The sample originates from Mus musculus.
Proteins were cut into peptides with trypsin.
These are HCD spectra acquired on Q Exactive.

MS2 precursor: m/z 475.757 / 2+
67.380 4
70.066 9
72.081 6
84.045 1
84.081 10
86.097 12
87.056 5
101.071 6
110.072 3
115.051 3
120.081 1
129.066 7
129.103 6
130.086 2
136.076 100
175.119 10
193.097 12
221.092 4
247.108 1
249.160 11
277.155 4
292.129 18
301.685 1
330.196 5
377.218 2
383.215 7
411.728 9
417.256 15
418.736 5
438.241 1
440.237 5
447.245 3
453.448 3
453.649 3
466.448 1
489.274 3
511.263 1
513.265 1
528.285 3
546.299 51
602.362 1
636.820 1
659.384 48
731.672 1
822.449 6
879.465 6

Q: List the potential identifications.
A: AGYLEK(+114.04)R (99%)

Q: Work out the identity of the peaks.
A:
- imm. E-18, 84.045
- imm. L/I, 86.097
- a2, 101.071
- b2, 129.066
- imm. Y, 136.076
- y1, 175.119
- GY-28 internal, 193.097
- GY internal, 221.092
- YL-28 internal, 249.160
- YL internal, 277.155
- b3, 292.129
- y4^2, 330.196
- y5^2, 411.728
- y2, 417.256
- y6^2, 440.237
- y3-18, 528.285
- y3, 546.299
- y4, 659.384
- y5, 822.449
- y6, 879.465